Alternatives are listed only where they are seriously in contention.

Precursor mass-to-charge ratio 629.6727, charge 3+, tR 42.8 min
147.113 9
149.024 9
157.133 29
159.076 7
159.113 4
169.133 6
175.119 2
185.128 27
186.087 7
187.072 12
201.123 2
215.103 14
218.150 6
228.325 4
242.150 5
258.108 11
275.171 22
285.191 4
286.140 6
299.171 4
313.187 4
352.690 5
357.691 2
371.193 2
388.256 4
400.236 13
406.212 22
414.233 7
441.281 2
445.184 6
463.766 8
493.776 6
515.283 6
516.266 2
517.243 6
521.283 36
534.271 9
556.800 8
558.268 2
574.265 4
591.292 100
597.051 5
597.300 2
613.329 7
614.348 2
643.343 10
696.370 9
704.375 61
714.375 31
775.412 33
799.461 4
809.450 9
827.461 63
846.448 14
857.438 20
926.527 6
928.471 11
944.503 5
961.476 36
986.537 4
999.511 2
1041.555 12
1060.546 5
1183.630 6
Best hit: LAGAKGDTLVDAAIGQMGAK
Reliability: near certain, 99%
Modifications: none | Elemental formula: C80H139N23O27S | Calculated mass: 1885.9931 Da | Mass error: +1.7 ppm | Share of listed intensity explained: 84% | Cleavages seen: 17 of 19 | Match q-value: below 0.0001 | Protein: ATP synthase subunit b (atpF, Q9AB66) | Residues: 148-167 | Species: Caulobacter vibrioides | Neutral mass: 1885.996 Da
Peaks accounted for:
- 147.113: y1
- 157.133: a2
- 159.076: int DA-28
- 185.128: b2
- 186.087: int GQ
- 187.072: int DA
- 201.123: y2-17
- 215.103: int VD
- 218.150: y2
- 242.150: b3
- 258.108: int DAA
- 275.171: y3
- 285.191: a4
- 286.140: int VDA
- 299.171: int IGQ
- 313.187: b4
- 352.690: y7(2+)
- 357.691: b8(2+)
- 371.193: int DAAI
- 406.212: y4
- 414.233: b9(2+)
- 441.281: b5
- 463.766: b10(2+)
- 517.243: y5-17
- 521.283: b11(2+)
- 534.271: y5
- 556.800: b12(2+)
- 574.265: y6-17
- 591.292: y6
- 613.329: b7
- 696.370: b8-18
- 704.375: y7
- 714.375: b8
- 775.412: y8
- 799.461: a9
- 809.450: b9-18
- 827.461: b9
- 846.448: y9
- 926.527: b10
- 961.476: y10
- 1041.555: b11
- 1060.546: y11
- 1183.630: b13

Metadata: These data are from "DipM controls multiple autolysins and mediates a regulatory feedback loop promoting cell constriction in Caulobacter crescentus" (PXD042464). This sample is of Caulobacter vibrioides origin. Sample conditions: strain: NA1000 derivative; material: cells; extract: anti-FLAG co-immunoprecipitation after formaldehyde crosslinking. Proteolysis: trypsin. The spectra come from Q Exactive Plus, and fragmentation was by HCD.